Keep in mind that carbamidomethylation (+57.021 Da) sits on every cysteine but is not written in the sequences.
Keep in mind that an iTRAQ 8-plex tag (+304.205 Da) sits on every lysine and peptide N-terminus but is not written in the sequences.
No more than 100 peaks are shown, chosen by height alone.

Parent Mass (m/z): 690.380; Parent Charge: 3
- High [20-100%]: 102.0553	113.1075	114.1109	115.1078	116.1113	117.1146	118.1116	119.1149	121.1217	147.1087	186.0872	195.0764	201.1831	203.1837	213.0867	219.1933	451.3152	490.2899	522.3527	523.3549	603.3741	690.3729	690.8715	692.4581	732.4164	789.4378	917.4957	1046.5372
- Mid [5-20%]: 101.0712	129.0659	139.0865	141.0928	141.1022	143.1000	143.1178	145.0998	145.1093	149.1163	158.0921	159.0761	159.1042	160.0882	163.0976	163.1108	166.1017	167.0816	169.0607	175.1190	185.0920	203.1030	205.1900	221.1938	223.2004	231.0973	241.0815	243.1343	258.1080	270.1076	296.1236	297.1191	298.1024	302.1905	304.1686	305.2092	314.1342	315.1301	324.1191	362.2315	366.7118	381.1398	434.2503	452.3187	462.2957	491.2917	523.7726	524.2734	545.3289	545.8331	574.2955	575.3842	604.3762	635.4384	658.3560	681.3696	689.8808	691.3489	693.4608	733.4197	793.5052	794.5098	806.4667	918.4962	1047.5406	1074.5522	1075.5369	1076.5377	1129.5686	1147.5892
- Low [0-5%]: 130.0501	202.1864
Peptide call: GQIEGQETETGIAK
Conf.: high, 99%
Not ruled out: n/a
PTMs: only the fixed ones; Protein: Elongation factor G (fus, B0JSE1); Protein's organism: Microcystis aeruginosa; Observed mass: 2068.118 Da; Residues the ladder does not order: none
Peak assignments: y2 522.35, b2 490.29, y1 451.32, reporter 113.11, b4 732.42, reporter 116.11, reporter 117.11, b3 603.37, reporter 118.11, reporter 114.11, reporter 115.11, reporter 119.11, reporter 121.12, b6 917.50, immonium E 102.06, y4 692.46, b7 1046.54, y2+i 523.35, b5 789.44, y5 793.51, b1 362.23, whole tag 305.21, b4+i 733.42, b3+i 604.38, y3 635.44, b6+i 918.50, y1+i 452.32, b7+i 1047.54, EGQ internal 315.13, a3 575.38, EGQ-H2O internal 297.12, b2+i 491.29, y4+i 693.46, a2 462.30, b8-H2O 1129.57, y5+i 794.51, immonium Q 101.07, b8 1147.59

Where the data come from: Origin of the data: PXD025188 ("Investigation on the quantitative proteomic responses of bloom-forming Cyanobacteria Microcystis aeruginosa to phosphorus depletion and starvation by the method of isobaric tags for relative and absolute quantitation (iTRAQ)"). Sampled organism(s): Microcystis aeruginosa. The study asks how phosphorus limitation changes the proteome of the bloom-forming cyanobacterium Microcystis aeruginosa FACHB-905 and its microcystin production. Cultures were grown for 7 days at 5.4, 0.054 or 0 mg/L phosphorus, and biological replicates were combined in one 8-plex iTRAQ experiment. The runs are the 15 SCX fractions of that single labelled mixture. Experimental condition: strain: FACHB-905; material: cells; medium: BG-11 with varied phosphorus; time: 7 days; mixed conditions: phosphorus 5.4 mg/L (2 replicates), 0.054 mg/L (3 replicates), 0 mg/L (3 replicates); fraction: SCX fraction 5. The enzyme used for digestion was trypsin. Instrument: Q Exactive HF; fragmentation: HCD.